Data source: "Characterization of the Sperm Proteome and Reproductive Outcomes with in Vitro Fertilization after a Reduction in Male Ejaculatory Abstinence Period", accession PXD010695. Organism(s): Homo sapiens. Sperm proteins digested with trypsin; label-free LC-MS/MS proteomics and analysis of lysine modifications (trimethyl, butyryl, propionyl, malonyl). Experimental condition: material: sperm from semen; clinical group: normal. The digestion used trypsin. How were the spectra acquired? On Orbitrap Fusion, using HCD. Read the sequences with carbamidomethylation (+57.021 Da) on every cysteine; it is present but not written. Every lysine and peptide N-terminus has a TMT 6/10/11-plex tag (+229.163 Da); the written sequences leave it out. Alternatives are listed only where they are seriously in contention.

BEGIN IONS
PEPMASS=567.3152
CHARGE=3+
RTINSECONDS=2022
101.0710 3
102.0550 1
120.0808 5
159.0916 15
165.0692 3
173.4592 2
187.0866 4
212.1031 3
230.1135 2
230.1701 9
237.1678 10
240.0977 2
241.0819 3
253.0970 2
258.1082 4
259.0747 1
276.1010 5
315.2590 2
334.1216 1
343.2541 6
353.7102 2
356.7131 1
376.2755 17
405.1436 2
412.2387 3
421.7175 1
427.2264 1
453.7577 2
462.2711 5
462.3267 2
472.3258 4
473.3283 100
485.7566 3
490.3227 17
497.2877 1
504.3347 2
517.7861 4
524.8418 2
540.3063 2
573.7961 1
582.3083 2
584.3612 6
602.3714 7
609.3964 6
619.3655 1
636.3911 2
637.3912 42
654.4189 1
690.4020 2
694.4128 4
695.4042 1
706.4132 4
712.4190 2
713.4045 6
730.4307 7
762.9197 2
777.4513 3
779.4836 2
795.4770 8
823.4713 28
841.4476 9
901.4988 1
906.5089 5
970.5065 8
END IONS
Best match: LFFWM[Oxidation]QEPK
Conf.: 99%
Lower-ranked matches: none in contention
Modifications: oxidation on M5; Elemental formula: C77[13C]8H124N14[15N]2O18S; Intensity explained: 80%; Bond coverage: 8 of 8; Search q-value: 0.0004; From protein: Proteasomal ubiquitin receptor ADRM1 (ADRM1, Q16186); Position in protein: 105-113; Precursor neutral mass: 1698.924 Da; Order not shown by the fragments: none
Annotation: {"376.28": "y1", "473.33": "y2", "237.17": "y2(2+)", "602.37": "y3", "730.43": "y4", "343.25": "b1", "490.32": "b2", "637.39": "b3", "823.47": "b4", "970.51": "b5", "584.36": "y3-H2O", "712.42": "y4-H2O", "713.40": "y4-NH3", "356.71": "y4-H2O(2+)", "906.51": "b5-CH4SO", "315.26": "a1", "462.33": "a2", "609.40": "a3", "795.48": "a4", "230.11": "internal QE-CO", "240.10": "internal QE-H2O", "258.11": "internal QE", "276.10": "internal M[Oxidation]Q", "334.12": "internal WM[Oxidation]", "405.14": "internal M[Oxidation]QE", "101.07": "Q immonium", "102.06": "E immonium", "120.08": "F immonium", "159.09": "W immonium", "230.17": "intact tag"}